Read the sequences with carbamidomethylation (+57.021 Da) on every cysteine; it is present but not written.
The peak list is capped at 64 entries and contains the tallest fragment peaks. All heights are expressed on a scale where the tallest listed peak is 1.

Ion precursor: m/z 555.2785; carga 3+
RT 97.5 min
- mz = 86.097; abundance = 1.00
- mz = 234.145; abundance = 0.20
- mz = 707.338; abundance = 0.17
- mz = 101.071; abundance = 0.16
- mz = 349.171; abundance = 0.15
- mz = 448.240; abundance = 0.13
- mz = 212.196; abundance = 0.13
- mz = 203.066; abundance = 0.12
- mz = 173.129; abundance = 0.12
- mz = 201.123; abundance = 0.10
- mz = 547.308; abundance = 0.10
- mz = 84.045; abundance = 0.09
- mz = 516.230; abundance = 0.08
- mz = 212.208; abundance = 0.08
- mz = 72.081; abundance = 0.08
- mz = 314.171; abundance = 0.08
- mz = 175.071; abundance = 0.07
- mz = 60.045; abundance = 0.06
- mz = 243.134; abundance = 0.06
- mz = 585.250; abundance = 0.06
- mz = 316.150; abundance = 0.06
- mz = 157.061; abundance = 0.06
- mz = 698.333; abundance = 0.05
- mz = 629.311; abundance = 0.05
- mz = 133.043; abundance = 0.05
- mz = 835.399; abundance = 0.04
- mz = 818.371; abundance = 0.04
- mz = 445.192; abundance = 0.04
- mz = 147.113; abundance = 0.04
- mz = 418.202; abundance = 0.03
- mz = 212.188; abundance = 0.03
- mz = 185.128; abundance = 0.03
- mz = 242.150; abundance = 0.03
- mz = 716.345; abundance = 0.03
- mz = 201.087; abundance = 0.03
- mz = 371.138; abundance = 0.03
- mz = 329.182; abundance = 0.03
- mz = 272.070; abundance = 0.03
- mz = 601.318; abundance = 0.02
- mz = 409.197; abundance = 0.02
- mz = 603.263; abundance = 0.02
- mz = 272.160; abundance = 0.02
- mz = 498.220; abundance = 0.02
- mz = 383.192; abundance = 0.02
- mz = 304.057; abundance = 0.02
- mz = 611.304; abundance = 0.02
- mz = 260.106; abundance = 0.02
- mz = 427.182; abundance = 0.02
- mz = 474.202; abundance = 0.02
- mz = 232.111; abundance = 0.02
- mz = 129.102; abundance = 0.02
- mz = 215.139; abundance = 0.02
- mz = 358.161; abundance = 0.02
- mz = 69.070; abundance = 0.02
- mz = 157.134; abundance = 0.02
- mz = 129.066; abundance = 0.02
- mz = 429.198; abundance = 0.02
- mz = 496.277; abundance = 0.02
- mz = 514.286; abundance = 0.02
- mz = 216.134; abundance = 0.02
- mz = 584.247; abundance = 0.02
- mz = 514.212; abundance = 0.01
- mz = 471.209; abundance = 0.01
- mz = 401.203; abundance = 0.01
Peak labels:
147.113 → y1
234.145 → y2
349.171 → y3
448.240 → y4
547.308 → y5
707.338 → y6
835.399 → y7
418.202 → y7 2+
203.066 → b2
316.150 → b3
445.192 → b4
516.230 → b5
629.311 → b6
716.345 → b7
129.102 → y1-H2O
216.134 → y2-H2O
818.371 → y7-NH3
409.197 → y7-H2O 2+
601.318 → y11-H2O 2+
427.182 → b4-H2O
498.220 → b5-H2O
611.304 → b6-H2O
698.333 → b7-H2O
60.045 → a1
175.071 → a2
157.134 → AL-CO internal
173.129 → LS-CO internal
185.128 → AL internal
201.087 → EA internal
201.123 → LS internal
215.139 → LE-CO internal
232.111 → CV-CO internal
242.150 → IQ internal
243.134 → LE internal
260.106 → CV internal
272.160 → ALS internal
314.171 → LEA internal
329.182 → SIQ internal
358.161 → DLE internal
401.203 → EALS internal
429.198 → DLEA internal
474.202 → CVVD internal
72.081 → imm V
84.045 → imm E-H2O
86.097 → imm L/I
101.071 → imm Q
133.043 → imm C(cam)
Best candidate: SDLEALSIQCVVDSK (0.99)
Formula: C69H118N18O27S
Monoisotopic mass: 1662.8135 Da
Precursor error: +0.1 ppm
Bonds covered: 13 of 14
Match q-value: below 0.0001
Protein match: Glucose-methanol-choline oxidoreductase (CNAG_05258, J9VS38)
Neutral mass: 1662.814 Da
Order not shown by the fragments: S1-D2

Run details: Sample species: Cryptococcus neoformans VNI. Proteolysis: trypsin. These spectra were measured on Q Exactive HF.